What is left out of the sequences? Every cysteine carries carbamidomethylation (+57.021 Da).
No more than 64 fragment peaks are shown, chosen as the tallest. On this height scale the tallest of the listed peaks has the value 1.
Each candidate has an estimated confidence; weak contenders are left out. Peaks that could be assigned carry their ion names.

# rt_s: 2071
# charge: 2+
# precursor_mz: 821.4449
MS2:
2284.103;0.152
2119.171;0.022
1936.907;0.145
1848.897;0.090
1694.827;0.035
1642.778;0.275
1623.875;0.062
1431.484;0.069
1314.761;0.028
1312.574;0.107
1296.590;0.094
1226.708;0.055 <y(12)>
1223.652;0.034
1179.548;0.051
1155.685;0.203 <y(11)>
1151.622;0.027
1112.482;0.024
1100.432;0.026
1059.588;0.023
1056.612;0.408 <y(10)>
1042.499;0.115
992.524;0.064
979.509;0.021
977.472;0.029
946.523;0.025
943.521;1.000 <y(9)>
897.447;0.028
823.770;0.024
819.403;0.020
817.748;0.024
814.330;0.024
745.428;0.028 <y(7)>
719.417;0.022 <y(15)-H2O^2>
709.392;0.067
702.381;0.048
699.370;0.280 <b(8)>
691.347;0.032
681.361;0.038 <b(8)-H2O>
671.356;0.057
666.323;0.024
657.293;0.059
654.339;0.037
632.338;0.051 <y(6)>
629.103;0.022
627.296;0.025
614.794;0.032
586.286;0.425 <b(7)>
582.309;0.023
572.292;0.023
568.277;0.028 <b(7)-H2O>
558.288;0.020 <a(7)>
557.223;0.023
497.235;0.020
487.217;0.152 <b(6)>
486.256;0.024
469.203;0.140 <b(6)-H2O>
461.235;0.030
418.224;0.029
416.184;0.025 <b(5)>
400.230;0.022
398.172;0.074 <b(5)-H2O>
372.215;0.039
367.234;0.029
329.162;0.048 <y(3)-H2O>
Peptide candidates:
* DAAASAVIPTLTLADGR (probable, 90%)
PTMs: none | Calculated mass: 1640.8733 Da | Mass error: +1.2 ppm | Matched intensity: 57% | Bond coverage: 6 of 16 | Neutral mass: 1640.875 Da | Stretches of unproven order: D1-S5, P9-T10, T12-R17

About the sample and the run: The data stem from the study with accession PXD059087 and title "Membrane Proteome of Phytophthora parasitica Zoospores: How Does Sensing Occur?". Sampled organism(s): Phytophthora nicotianae. Sample details: material: zoospore flagella membrane fraction; time: zoospore stage; medium: V8 liquid medium, then 2% water agar for 7 days, zoospores released in water; extract: membrane-enriched (Mem-PER), SDS-PAGE gel band in-gel tryptic digest. Digestion: trypsin. Instrument for these spectra: timsTOF Pro.